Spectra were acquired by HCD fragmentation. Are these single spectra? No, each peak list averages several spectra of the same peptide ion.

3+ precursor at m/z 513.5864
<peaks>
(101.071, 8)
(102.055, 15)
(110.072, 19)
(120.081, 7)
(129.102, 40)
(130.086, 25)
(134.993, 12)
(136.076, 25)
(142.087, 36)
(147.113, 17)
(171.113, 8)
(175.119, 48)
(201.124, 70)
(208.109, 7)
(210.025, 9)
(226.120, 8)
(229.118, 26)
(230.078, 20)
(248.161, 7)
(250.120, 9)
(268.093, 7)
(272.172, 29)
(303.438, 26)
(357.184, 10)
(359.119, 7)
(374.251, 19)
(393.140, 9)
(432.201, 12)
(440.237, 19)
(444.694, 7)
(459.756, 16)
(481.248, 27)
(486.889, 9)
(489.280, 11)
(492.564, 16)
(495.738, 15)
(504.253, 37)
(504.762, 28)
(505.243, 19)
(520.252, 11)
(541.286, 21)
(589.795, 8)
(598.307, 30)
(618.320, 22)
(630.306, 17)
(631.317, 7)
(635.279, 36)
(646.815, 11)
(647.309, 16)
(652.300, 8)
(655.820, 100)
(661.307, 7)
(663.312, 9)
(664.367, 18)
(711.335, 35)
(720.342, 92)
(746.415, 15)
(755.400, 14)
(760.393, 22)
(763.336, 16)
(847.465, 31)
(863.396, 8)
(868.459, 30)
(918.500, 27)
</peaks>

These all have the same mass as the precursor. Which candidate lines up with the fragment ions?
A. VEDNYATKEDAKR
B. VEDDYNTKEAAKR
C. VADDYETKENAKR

A fits best. Tally of matched b and y ions: 13 for A, 6 for B and 4 for C.

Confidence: 99%
Identified fragments: {"y11++": 655.820, "y12++": 720.342, "a2": 201.124, "y1": 175.119, "y12-H2O++": 711.335, "y7": 847.465, "y10++": 598.307, "y8": 918.500, "b2": 229.118, "imm(Y)": 136.076, "y5": 618.320, "y9++": 541.286, "DN internal": 230.078, "y3": 374.251, "y8++": 459.756, "y11-NH3++": 647.309, "y6": 746.415, "imm(E)": 102.055, "y11-H2O++": 646.815, "y4": 489.280, "DNY internal": 393.140, "y10-NH3++": 589.795, "EDN internal": 359.119}